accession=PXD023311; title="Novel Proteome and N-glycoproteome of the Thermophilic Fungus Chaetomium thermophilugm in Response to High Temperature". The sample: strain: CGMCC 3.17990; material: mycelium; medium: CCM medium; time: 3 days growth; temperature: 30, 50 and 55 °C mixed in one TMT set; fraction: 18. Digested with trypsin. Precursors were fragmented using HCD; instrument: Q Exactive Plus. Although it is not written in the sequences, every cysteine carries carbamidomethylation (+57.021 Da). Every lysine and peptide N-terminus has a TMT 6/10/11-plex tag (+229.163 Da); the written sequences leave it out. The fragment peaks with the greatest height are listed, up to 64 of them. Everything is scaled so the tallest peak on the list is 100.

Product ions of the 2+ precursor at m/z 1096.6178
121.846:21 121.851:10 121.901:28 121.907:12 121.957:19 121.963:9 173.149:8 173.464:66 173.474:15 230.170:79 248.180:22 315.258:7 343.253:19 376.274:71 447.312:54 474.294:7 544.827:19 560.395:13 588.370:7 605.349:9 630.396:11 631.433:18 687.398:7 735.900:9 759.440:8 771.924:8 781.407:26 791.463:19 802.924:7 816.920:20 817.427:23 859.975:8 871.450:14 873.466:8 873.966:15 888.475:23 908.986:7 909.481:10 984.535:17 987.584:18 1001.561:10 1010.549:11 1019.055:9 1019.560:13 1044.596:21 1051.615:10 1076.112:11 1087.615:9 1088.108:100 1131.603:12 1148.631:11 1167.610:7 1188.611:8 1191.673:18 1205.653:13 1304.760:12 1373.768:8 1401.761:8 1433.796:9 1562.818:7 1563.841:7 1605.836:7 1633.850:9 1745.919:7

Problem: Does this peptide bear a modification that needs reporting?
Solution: No, none.

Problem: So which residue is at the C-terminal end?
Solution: Lysine [K].

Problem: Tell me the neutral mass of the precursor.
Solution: Applying (m/z − 1.00728) × 2 yields 2191.221 Da.

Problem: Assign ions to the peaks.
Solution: 376.27: y1; 447.31: y2; 560.40: y3; 631.43: y4; 791.46: y5; 987.58: y7; 1044.60: y8; 1191.67: y9; 1304.76: y10; 1433.80: y11; 859.98: y13 2+; 343.25: b1; 474.29: b2; 630.40: b3; 759.44: b4; 888.48: b5; 1001.56: b6; 1148.63: b7; 1205.65: b8; 1401.76: b10; 781.41: b11 2+; 816.92: b12 2+; 1745.92: b13; 873.47: b13 2+; 908.99: b14 2+; 871.45: b5-NH3; 984.54: b6-NH3; 1131.60: b7-NH3; 315.26: a1; 1087.62: parent-H2O 2+; 1088.11: parent-NH3 2+; 230.17: intact tag; 817.43: b12 2+ isotope; 873.97: b13 2+ isotope; 909.48: b14 2+ isotope

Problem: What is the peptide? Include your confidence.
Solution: IMREEIFGPVCAIAK
Certainty: 0.99

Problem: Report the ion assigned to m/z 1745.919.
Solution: Identity of m/z 1745.919: b13 - the first 13 residues (IMREEIFGPVCAI), charge 1+.

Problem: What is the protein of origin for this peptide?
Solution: aldehyde dehydrogenase (NAD(+)) (CTHT_0006570, G0RYG1, Chaetomium thermophilum), residues 485 to 499.